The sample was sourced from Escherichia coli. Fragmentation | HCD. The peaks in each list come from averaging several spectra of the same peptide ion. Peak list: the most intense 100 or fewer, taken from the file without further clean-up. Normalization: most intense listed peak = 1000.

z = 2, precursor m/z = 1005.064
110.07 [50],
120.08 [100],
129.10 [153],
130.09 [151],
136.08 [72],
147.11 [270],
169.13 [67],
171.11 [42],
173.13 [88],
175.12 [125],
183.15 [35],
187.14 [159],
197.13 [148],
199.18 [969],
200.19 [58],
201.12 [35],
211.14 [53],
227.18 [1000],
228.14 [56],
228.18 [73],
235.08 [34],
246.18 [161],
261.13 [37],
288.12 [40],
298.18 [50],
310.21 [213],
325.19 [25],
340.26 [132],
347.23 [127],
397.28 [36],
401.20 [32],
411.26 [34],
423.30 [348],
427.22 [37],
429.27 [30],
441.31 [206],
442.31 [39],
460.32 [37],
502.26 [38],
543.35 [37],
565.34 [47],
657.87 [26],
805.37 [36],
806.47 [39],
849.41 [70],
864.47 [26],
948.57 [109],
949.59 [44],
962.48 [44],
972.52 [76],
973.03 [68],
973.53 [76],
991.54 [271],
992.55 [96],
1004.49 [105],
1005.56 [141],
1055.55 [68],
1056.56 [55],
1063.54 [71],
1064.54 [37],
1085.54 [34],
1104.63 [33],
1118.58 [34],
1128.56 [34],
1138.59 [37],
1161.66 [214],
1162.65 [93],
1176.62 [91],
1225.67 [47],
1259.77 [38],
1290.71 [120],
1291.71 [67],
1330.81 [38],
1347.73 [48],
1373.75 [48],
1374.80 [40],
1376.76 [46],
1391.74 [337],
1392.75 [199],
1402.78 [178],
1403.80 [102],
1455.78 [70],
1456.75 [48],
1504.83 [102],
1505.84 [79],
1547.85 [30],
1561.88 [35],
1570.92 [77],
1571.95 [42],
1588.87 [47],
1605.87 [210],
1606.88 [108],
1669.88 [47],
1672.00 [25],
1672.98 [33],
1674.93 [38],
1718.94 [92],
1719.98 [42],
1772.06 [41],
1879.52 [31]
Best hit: LIITITEGIPTLDM(+15.99)LTVK plus a sodium ion in place of a proton (+21.982 Da), site not determined
Certainty: firm
Protein's organism: Escherichia coli
Ion assignments: 227.18 (b2), 199.18 (a2), 423.30 (b4-H2O), 1391.74 (y13-CH4SO), 147.11 (y1), 1605.87 (y15-CH4SO), 441.31 (b4), 1392.75 (y13-CH4SO M+1), 1402.78 (b13), 246.18 (y2), 129.10 (y1-H2O), 130.09 (y1-NH3), 340.26 (b3), 347.23 (y3), 1290.71 (y12-CH4SO), 1606.88 (y15-CH4SO M+1), 1504.83 (y14-CH4SO), 1403.80 (b13 M+1), 1718.94 (y16-CH4SO), 173.13 (TV-CO internal), 1505.84 (y14-CH4SO M+1), 228.18 (b2 M+1), 1291.71 (y12-CH4SO M+1), 200.19 (a2 M+1), 211.14 (IP internal), 1669.88 (y15), 171.11 (GI internal), 1374.80 (a13), 806.47 (b7), 442.31 (b4 M+1), 460.32 (y4), 427.22 (PTLD internal), 543.35 (y5-CH4SO), 261.13 (M(+15.99)L internal), 201.12 (TV internal), 183.15 (IP-CO internal), 429.27 (ITIT internal)